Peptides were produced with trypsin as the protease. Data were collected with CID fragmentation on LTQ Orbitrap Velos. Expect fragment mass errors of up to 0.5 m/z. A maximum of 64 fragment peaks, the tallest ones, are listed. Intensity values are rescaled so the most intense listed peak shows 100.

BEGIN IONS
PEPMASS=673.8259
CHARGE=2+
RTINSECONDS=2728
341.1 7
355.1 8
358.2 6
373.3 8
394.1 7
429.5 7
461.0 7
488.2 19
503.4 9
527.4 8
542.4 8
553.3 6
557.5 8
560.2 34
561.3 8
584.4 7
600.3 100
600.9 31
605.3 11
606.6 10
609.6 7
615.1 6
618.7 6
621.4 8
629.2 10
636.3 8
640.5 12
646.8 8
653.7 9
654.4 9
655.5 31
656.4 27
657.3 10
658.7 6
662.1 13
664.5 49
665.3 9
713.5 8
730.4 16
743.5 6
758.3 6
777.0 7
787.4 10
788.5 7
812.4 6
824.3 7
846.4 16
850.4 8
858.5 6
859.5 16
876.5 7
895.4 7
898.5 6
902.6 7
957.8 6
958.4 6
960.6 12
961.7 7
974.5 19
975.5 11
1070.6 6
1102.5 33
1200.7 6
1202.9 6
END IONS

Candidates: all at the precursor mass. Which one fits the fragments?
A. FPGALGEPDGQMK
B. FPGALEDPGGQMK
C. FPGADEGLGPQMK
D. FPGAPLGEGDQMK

Result: C, FPGADEGLGPQMK.

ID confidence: secure
Peak identities: 503.4 = y4; 560.2 = y5; 730.4 = y7; 859.5 = y8; 974.5 = y9; 1102.5 = y11; 600.3 = y12++; 373.3 = b4; 488.2 = b5; 787.4 = b8; 1200.7 = b12; 542.4 = y5-H2O; 713.5 = y7-NH3; 355.1 = b4-H2O; 664.5 = prec-H2O++; 561.3 = y5 isotope; 788.5 = b8 isotope; 975.5 = y9 isotope